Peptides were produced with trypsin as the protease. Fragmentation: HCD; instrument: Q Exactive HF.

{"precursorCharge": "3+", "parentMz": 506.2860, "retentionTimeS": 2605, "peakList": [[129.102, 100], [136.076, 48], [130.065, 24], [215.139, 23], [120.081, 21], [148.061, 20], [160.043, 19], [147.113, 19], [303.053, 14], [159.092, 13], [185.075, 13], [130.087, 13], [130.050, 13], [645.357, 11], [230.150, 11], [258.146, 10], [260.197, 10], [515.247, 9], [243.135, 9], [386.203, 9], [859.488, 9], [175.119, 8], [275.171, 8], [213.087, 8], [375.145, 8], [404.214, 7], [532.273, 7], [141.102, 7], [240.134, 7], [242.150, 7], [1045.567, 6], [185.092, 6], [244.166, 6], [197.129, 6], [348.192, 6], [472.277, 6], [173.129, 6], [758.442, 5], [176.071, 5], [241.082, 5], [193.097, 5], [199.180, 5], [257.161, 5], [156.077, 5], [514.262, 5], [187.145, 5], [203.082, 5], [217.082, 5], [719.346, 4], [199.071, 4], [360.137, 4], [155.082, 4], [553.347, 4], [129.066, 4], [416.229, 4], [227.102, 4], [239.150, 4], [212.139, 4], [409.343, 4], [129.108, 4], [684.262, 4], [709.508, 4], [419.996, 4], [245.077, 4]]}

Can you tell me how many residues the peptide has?
Number of residues: 12.

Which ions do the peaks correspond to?
y1-H2O 129.102, a2 215.139, y1 147.113, immonium W 159.092, y1-NH3 130.087, y5 645.357, y2-NH3 258.146, y4-NH3 515.247, b2 243.135, y3-H2O 386.203, y7 859.488, y2 275.171, y3 404.214, y4 532.273, y8 1045.567, b4 472.277, y6 758.442, y2-H2O 257.161, y4-H2O 514.262, int TKW 416.229

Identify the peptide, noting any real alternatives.
LETKWTLLQEQK (0.99)

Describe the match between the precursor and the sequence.
m/z (calc) = 506.2838; error = +4.3 ppm.

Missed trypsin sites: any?
Yes: after K4 (1 in all).

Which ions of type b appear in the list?
b2 and b4.

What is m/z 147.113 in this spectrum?
That peak, m/z 147.113, is y1: the last residue (K), charge 1+.